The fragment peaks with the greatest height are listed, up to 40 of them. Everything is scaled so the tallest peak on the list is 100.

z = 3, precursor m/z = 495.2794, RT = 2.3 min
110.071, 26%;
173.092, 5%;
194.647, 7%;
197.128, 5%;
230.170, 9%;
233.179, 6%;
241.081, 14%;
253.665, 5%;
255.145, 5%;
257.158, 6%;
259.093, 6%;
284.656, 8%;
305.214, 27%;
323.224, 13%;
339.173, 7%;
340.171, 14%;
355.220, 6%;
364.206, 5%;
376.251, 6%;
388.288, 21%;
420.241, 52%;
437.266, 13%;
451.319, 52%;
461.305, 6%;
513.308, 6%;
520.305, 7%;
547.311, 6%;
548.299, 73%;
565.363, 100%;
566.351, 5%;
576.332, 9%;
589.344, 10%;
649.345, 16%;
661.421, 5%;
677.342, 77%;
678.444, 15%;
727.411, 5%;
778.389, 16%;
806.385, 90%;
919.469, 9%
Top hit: [+304.2071]-DQEELNK[+304.2071]
Estimated confidence: near certain
Calculated monoisotopic mass: 1482.8175 Da
Precursor error: -0.8 ppm
Intensity explained: 72%
Cleavage: one end was not made by the enzyme
Residues whose order the peaks leave open: none
Peak labels: internal EE-H2O 241.08, internal EE 259.09, tag ion 305.21, b1+ 420.24, y1+ 451.32, a2+ 520.31, b2+ 548.30, y2+ 565.36, a3+ 649.35, y3-NH3+ 661.42, b3+ 677.34, y3+ 678.44, a4+ 778.39, b4+ 806.39, b5+ 919.47

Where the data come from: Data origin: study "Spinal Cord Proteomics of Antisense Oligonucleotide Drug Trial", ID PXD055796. The origin of the sample is Homo sapiens. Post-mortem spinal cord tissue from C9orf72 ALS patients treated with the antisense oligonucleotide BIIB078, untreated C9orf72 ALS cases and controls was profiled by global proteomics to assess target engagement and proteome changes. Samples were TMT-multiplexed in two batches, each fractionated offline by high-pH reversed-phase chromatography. The peptides come from proteins digested with trypsin. The spectra come from Orbitrap Astral, and fragmentation was by HCD.